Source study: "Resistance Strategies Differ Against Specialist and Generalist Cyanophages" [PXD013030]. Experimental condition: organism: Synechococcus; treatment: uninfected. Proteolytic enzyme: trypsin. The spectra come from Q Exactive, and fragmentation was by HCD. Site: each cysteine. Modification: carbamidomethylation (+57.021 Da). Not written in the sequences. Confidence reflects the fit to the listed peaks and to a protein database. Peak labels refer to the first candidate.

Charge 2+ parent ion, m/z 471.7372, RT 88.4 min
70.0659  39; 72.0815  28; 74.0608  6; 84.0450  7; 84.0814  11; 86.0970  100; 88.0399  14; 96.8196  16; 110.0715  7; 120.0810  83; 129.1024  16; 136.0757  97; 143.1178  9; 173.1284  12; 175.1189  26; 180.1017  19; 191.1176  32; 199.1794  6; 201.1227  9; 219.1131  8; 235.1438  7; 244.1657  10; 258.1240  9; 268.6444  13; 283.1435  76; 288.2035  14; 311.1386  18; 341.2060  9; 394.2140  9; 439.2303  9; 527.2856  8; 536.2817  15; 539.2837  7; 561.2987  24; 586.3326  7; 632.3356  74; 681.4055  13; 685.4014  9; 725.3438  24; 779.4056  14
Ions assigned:
84.0450  Imm-E-H2O
86.0970  Imm-L/I
120.0810  Imm-F
136.0757  Imm-Y
175.1189  y1
191.1176  internal FA-CO
219.1131  internal FA
283.1435  a2
288.2035  y2
311.1386  b2
561.2987  y5
632.3356  y6
779.4056  y7
Putative IDs:
  YFASGELR (0.98)
PTMs: none; Elemental formula: C43H63N11O13; Calculated mass: 941.4607 Da; Mass error: -0.9 ppm; Explained intensity: 63%; Precursor neutral mass: 941.460 Da; Peptide ends: one end was not made by the enzyme